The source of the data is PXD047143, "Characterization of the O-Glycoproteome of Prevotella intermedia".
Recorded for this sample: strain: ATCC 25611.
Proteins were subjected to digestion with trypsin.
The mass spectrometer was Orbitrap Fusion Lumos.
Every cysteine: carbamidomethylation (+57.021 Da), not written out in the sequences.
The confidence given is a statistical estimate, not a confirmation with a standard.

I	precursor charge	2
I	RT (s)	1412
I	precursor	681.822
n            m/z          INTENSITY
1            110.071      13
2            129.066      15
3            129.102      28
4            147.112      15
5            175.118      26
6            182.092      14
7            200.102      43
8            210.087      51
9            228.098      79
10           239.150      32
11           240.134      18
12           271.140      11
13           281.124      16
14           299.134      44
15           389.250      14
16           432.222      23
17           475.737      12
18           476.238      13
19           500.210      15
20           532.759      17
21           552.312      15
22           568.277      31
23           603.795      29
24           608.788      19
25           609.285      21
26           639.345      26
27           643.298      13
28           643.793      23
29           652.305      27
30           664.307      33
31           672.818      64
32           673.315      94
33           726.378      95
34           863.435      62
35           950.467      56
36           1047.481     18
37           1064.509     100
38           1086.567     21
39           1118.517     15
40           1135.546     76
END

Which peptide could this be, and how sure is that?
(+42.01)-NAANSHSSYTLR [high]

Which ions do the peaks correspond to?
imm. H at 110.07, a1 at 129.07, y1 at 175.12, a2 at 200.10, b2-18 at 210.09, b2 at 228.10, a3 at 271.14, b3-18 at 281.12, b3 at 299.13, y3 at 389.25, y7^2 at 432.22, y8^2 at 475.74, y8^2 13C at 476.24, b5 at 500.21, y9^2 at 532.76, y4 at 552.31, y10^2 at 568.28, y11^2 at 603.80, y5 at 639.35, p-18^2 at 672.82, p-17^2 at 673.32, y6 at 726.38, y7 at 863.44, y8 at 950.47, y9-17 at 1047.48, y9 at 1064.51, y10-17 at 1118.52, y10 at 1135.55

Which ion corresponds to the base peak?
Peak m/z 1064.509 -> y9: the last 9 residues (NSHSSYTLR), charge 1+.